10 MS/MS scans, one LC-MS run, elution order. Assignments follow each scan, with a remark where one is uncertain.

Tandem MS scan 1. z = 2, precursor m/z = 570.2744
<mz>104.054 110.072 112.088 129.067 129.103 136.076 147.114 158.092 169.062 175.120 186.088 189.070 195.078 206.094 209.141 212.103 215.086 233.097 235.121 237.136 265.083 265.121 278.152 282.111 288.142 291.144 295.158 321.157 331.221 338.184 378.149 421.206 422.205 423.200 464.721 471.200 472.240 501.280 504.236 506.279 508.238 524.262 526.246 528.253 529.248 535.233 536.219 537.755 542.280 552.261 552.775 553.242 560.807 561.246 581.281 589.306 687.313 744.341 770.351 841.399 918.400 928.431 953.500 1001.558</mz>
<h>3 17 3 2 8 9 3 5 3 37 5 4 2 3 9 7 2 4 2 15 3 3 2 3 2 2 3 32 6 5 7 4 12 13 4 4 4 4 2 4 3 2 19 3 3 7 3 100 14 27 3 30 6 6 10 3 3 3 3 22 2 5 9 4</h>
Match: NPSPYPHGDR
Estimated confidence: fairly high, 90%
Modified residues: none | Calculated monoisotopic mass: 1138.5156 Da | Cleavages seen: 5 of 9 | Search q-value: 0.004 | Neutral mass: 1138.534 Da
Marked peaks:
175.120 y1
552.261 internal PYPHG
841.399 y7
110.072 H immonium
581.281 y5
136.076 Y immonium
212.103 b2
158.092 y1-NH3
928.431 y8
421.206 y7^2+
464.721 y8^2+
112.088 R-NH3 immonium
744.341 y6
282.111 b3-NH3
291.144 y5^2+
195.078 b2-NH3
504.236 y9-H2O^2+

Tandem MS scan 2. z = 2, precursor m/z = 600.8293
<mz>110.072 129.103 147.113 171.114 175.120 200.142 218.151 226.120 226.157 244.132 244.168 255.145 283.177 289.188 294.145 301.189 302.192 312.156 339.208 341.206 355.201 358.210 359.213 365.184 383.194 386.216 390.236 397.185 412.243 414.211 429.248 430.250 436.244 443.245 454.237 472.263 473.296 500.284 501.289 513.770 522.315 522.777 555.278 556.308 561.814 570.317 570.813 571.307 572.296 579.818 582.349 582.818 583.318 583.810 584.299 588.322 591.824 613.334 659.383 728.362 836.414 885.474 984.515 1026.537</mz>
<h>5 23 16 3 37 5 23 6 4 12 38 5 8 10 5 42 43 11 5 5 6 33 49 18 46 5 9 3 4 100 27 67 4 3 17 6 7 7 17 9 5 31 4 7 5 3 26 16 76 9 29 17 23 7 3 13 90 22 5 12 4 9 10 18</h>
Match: RLEVDDAARR
Estimated confidence: fairly high, 90%
Modified residues: none | Calculated monoisotopic mass: 1199.6371 Da | Cleavages seen: 4 of 9 | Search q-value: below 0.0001 | Neutral mass: 1199.644 Da
Marked peaks:
414.211 internal DAAR
591.824 p-H2O^2+
175.120 y1
522.777 y9^2+
613.334 b5
1026.537 b9
588.322 y5
728.362 b6
513.770 b9^2+
473.296 y4
570.317 y5-H2O

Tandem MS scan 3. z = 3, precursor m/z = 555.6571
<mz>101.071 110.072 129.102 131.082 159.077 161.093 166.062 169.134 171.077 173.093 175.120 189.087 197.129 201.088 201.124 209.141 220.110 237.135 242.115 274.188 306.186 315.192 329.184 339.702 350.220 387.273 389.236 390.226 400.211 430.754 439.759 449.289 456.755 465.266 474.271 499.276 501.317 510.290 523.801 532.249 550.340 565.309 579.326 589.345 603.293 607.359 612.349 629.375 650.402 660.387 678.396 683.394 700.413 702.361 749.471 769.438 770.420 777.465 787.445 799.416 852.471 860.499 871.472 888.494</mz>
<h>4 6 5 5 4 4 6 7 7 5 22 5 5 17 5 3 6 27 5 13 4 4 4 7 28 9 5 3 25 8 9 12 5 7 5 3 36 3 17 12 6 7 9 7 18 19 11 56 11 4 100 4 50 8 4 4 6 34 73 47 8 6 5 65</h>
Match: VHIVTGAVTSAQNIVR
Estimated confidence: high, 99%
Modified residues: none | Calculated monoisotopic mass: 1663.9370 Da | Cleavages seen: 14 of 15 | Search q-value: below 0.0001 | Neutral mass: 1663.949 Da
Marked peaks:
678.396 b7
787.445 y7
888.494 y8
629.375 y5
700.413 y6
501.317 y4
777.465 b8
350.220 b3
237.135 b2
175.120 y1
607.359 b6
274.188 y2
449.289 b4
650.402 a7
612.349 y5-NH3
387.273 y3
439.759 b9^2+
430.754 b9-H2O^2+
171.077 internal TS-H2O
589.345 b6-H2O
339.702 b7^2+
860.499 b9-H2O
550.340 b5
110.072 H immonium
770.420 y7-NH3
474.271 b10-H2O^2+
201.124 internal VT
189.087 internal TS
871.472 y8-NH3
389.236 b8^2+
131.082 internal TG-CO
660.387 b7-H2O
101.071 Q immonium
161.093 internal TS-CO
159.077 internal TG
329.184 internal VTGA
749.471 a8
769.438 y7-H2O
315.192 y5^2+
209.141 a2

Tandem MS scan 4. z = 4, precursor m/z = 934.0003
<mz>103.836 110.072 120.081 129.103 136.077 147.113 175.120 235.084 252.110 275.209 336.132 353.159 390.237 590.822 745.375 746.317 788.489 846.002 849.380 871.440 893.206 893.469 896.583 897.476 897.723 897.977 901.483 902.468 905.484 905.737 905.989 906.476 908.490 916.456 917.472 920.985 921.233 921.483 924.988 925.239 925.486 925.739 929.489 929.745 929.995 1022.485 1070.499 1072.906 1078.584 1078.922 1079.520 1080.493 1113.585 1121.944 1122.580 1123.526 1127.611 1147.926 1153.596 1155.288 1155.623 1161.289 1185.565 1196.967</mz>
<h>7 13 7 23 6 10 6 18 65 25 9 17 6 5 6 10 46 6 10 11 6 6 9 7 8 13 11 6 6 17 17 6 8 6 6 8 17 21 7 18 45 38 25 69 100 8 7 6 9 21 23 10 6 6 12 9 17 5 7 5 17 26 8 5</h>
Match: NHTFGNVLERPFSEIWDDPNIELLHKLKDKK
Estimated confidence: fairly high, 90%
Modified residues: none | Calculated monoisotopic mass: 3731.9424 Da | Cleavages seen: 11 of 30 | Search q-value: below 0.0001 | Neutral mass: 3731.972 Da
Marked peaks:
929.995 p-NH3^4+ isotope
929.745 p-NH3^4+
252.110 b2
788.489 y13^2+
1161.289 y29^3+
275.209 y2
929.489 p-H2O^4+
1079.520 b18^2+
129.103 y1-H2O
1078.922 y27^3+ isotope
235.084 b2-NH3
1127.611 y28^3+
353.159 b3
905.989 y30^4+ 2nd isotope
905.737 y30^4+ isotope
110.072 H immonium
871.440 b15^2+
147.113 y1
1078.584 y27^3+
896.583 y7
336.132 b3-NH3
1153.596 b29^3+
120.081 F immonium
1070.499 b18-H2O^2+
905.484 y30^4+
390.237 y3
846.002 y14^2+

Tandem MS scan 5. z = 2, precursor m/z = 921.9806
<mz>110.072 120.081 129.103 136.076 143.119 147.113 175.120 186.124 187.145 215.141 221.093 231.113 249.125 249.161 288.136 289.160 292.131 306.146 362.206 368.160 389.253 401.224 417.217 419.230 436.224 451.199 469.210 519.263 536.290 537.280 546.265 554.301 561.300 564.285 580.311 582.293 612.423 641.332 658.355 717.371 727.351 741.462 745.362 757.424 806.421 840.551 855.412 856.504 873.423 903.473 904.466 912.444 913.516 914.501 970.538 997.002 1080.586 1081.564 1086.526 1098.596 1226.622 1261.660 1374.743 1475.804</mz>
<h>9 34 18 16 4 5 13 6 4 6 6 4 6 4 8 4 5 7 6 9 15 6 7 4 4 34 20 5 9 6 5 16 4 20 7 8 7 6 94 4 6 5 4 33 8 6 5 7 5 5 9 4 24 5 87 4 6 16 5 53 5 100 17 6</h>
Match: YGFTIYQGGVVPGDTLR
Estimated confidence: high, 99%
Modified residues: none | Calculated monoisotopic mass: 1841.9312 Da | Cleavages seen: 13 of 16 | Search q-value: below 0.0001 | Neutral mass: 1841.947 Da
Marked peaks:
1261.660 y12
658.355 y6
970.538 y10
1098.596 y11
120.081 F immonium
451.199 b4-H2O
757.424 y7
913.516 y9
469.210 b4
564.285 b5-H2O
1374.743 y13
1081.564 y11-NH3
554.301 a5
136.076 Y immonium
389.253 y3
175.120 y1
368.160 b3
288.136 internal GFT-H2O
582.293 b5
856.504 y8
306.146 internal GFT
1080.586 y11-H2O
727.351 b6-H2O
249.125 internal FT
1475.804 y14
215.141 internal TI
641.332 y6-NH3
221.093 b2
292.131 internal YQ
873.423 b7
855.412 b7-H2O
1086.526 b10
745.362 b6
561.300 y5
419.230 internal GFTI
187.145 internal TI-CO
231.113 internal FT-H2O

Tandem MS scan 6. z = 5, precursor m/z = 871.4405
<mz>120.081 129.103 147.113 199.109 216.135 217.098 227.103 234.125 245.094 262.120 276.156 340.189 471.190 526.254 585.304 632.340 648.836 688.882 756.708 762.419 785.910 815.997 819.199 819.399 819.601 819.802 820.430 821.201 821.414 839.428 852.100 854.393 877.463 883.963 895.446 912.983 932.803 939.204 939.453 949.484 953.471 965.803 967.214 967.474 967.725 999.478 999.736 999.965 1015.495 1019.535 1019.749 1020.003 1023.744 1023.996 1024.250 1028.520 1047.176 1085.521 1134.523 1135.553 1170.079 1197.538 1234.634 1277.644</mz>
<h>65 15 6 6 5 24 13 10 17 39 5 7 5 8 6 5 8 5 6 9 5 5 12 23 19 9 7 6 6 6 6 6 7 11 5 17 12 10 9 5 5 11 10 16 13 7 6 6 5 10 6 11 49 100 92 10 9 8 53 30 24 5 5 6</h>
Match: FNPELADQGKNPFVLESKAPDGTMQDFLAGENRYALLEK
Estimated confidence: fairly high, 90%
Modified residues: none | Calculated monoisotopic mass: 4352.1423 Da | Cleavages seen: 13 of 38 | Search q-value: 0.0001 | Neutral mass: 4352.166 Da
Marked peaks:
120.081 F immonium
262.120 b2
1170.079 y21^2+
819.399 b23^3+
245.094 b2-NH3
129.103 y1-H2O
932.803 y25^3+
1020.003 y18-NH3^2+
883.963 y15^2+
234.125 a2
1028.520 y18^2+
762.419 y13^2+
526.254 internal PELAD
340.189 internal PEL
1277.644 y23^2+
756.708 y20^3+
147.113 y1
852.100 y23^3+
688.882 y12^2+
632.340 y11^2+
471.190 b4-NH3
949.484 y16^2+
276.156 y2

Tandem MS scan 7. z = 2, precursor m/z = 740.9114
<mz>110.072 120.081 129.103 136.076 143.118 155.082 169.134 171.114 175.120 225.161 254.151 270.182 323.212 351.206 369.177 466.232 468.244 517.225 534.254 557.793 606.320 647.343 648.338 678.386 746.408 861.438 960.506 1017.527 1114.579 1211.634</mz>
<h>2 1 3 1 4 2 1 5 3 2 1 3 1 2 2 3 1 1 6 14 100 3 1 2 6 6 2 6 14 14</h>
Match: GLVPPGVDVLPMMR
Estimated confidence: high, 99%
Modified residues: none | Calculated monoisotopic mass: 1479.7942 Da | Cleavages seen: 10 of 13 | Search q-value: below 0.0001 | Neutral mass: 1479.808 Da
Marked peaks:
606.320 y11^2+
1211.634 y11
557.793 y10^2+
1114.579 y10
861.438 y7
1017.527 y9
746.408 y6
534.254 y4
171.114 b2
143.118 a2
647.343 y5
270.182 b3
466.232 internal PPGVD
175.120 y1
369.177 internal PGVD
155.082 internal PG
351.206 internal VPPG
960.506 y8
254.151 internal PGV
517.225 y4-NH3
468.244 internal PGVDV

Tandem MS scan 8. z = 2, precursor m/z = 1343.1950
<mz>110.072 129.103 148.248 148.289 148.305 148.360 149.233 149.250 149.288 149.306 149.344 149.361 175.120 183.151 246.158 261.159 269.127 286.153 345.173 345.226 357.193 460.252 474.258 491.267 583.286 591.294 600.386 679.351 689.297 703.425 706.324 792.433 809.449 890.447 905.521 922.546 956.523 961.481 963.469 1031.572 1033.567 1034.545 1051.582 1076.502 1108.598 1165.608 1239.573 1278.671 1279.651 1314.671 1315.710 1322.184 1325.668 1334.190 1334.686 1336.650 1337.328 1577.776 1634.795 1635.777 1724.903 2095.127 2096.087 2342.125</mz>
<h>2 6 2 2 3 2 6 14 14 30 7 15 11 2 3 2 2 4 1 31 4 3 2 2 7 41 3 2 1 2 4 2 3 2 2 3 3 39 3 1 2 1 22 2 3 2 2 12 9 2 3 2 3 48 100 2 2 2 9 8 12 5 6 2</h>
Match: ERAPELLLEGPLQYDAAIDMDVAR
Estimated confidence: high, 99%
Modified residues: none | Calculated monoisotopic mass: 2684.3480 Da | Cleavages seen: 18 of 23 | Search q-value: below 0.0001 | Neutral mass: 2684.375 Da
Marked peaks:
1334.686 p-NH3^2+
1334.190 p-H2O^2+
591.294 y5
961.481 y9
345.226 y3
1051.582 b9
1278.671 y23^2+
1724.903 b15
175.120 y1
1634.795 y15
583.286 b5
357.193 b3
706.324 y6
286.153 b2
809.449 b7
460.252 y4
246.158 y2
922.546 b8
1108.598 b10
1239.573 y11
269.127 b2-NH3
1033.567 b9-H2O
1076.502 y10
1577.776 y14
792.433 b7-NH3
890.447 y8
679.351 b6-NH3
905.521 b8-NH3
1034.545 b9-NH3
689.297 y6-NH3

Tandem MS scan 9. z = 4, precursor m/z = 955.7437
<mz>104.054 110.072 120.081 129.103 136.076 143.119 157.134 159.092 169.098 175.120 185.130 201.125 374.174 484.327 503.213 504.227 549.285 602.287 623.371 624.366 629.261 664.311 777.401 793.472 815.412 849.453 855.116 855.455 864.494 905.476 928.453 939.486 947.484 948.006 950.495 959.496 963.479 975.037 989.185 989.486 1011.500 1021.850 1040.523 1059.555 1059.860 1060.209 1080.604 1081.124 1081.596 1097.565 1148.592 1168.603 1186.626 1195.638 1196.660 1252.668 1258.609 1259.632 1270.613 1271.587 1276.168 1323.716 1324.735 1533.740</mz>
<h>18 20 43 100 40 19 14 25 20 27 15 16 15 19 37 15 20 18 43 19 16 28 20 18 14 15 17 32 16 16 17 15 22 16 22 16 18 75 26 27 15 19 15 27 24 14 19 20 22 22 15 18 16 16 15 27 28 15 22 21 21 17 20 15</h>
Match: GGEEAEELLDAGVPFEEVPGVTSAIAGPAYAGIPLTHR
Estimated confidence: low, 60%
Neutral mass: 3818.946 Da
Marked peaks:
975.037 y20^2+
120.081 F immonium
623.371 y5
136.076 Y immonium
503.213 internal PFEE
175.120 y1
1252.668 y12
1081.596 y10-NH3
110.072 H immonium
1080.604 y10-H2O
793.472 y7
1323.716 y13
864.494 y8
1195.638 y11
374.174 internal PFE

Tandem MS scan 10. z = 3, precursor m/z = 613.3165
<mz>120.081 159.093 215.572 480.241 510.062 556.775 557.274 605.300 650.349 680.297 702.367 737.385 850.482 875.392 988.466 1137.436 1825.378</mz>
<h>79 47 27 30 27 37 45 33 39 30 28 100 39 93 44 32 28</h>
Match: KEEDMLEILSGIFEGK
Estimated confidence: fairly high, 90%
Modified residues: none | Calculated monoisotopic mass: 1836.9179 Da | Cleavages seen: 5 of 15 | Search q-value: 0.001 | Neutral mass: 1836.928 Da
Marked peaks:
737.385 y7
875.392 b7
120.081 F immonium
988.466 b8
850.482 y8
650.349 y6
480.241 y4

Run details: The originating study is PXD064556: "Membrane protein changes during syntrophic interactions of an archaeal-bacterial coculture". Organisms in this study: Nitratidesulfovibrio vulgaris str. Hildenborough and Methanococcus maripaludis S2. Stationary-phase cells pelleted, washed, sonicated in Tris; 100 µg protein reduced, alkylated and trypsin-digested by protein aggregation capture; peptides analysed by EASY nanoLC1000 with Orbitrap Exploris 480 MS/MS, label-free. Conditions of this sample: material: whole cells; medium: CCMA medium, anaerobic, 37 °C; time: stationary phase. Enzyme used for proteolysis: trypsin. Acquired on Orbitrap Exploris 480 with HCD.